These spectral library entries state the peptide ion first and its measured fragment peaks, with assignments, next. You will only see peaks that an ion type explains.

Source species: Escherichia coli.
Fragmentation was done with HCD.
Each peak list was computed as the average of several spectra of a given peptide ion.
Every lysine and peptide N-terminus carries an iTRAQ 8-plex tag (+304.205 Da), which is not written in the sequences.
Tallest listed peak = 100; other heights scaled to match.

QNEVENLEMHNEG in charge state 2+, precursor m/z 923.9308
    102.0556:4 (immonium E)
    104.0535:6 (immonium M)
    110.0719:100 (immonium H)
    216.0989:3 (int NE-CO)
    226.0826:4 (int NE-H2O)
    241.1126:4 (int MH-CO)
    244.0934:11 (int NE)
    252.1098:17 (int HN)
    269.1073:12 (int MH)
    305.2108:7 (intact tag)
    319.1273:4 (y3+)
    363.1420:3 (int HNE-H2O)
    381.1505:4 (int HNE)
    383.1518:5 (int MHN)
    405.2754:3 (a1+)
    433.2700:19 (b1+)
    438.1745:3 (y4-H2O+)
    439.1582:9 (y4-NH3+)
    456.1856:19 (y4+)
    512.1959:4 (int EMHN)
    547.3129:7 (b2+)
    587.2286:5 (y5+)
    648.3625:4 (a3+)
    676.3568:16 (b3+)
    747.4226:3 (a4+)
    764.8817:4 (b10++)
    775.4260:13 (b4+)
    904.4648:12 (b5+)
    905.4797:4 (b5+ 13C)
    1018.5141:18 (b6+)
    1131.5978:8 (b7+)
    1243.6138:5 (b8-NH3+)
    1260.6433:20 (b8+)
    1391.6853:12 (b9+)
Chance of being right: 0.99

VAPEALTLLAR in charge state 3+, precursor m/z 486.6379
    102.0564:3 (immonium E)
    141.1034:9 (int AP-CO)
    157.1349:11 (int AL-CO)
    158.0937:12 (y1-NH3+)
    169.0986:6 (int AP)
    175.1206:44 (y1+)
    185.1302:8 (int AL)
    187.1458:20 (int LT-CO)
    197.1303:5 (int LT-H2O)
    199.1095:30 (int PE-CO)
    199.1823:4 (int LL-CO)
    215.1408:18 (int LT)
    227.1045:39 (int PE)
    227.1771:3 (int LL)
    229.1314:14 (y2-NH3+)
    246.1581:14 (y2+)
    268.1681:4 (int ALT-H2O)
    286.1784:5 (int ALT)
    298.1424:23 (int APE)
    305.2120:22 (intact tag)
    310.2149:5 (int LTL-H2O)
    328.2259:5 (int LTL)
    342.2166:9 (y3-NH3+)
    359.2434:26 (y3+)
    376.2868:13 (a1+)
    399.2637:3 (int ALTL)
    404.2816:100 (b1+)
    447.3242:7 (a2+)
    472.3292:29 (y4+)
    475.3195:95 (b2+)
    573.3775:60 (y5+)
    668.4545:3 (y6-H2O+)
    673.4226:4 (a4+)
    686.4634:22 (y6+)
    701.4172:28 (b4+)
    739.4891:5 (y7-H2O+)
    744.4608:5 (a5+)
    757.5001:27 (y7+)
    772.4539:17 (b5+)
    868.5335:8 (y8-H2O+)
    886.5432:17 (y8+)
    983.6014:6 (y9+)
Chance of being right: 0.99

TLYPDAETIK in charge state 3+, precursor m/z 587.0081
    102.0562:22 (immonium E)
    136.0769:64 (immonium Y)
    284.1264:25 (int PDA)
    305.2121:20 (intact tag)
    406.2606:27 (b1+)
    413.1693:9 (int PDAE)
    433.2714:11 (y5++)
    451.3191:100 (y1+)
    491.3516:8 (a2+)
    501.3357:12 (b2-H2O+)
    519.3460:47 (b2+)
    564.4041:22 (y2+)
    654.4152:18 (a3+)
    665.4539:14 (y3+)
    682.4110:50 (b3+)
    894.4928:15 (b5+)
    965.5289:5 (b6+)
Chance of being right: 0.99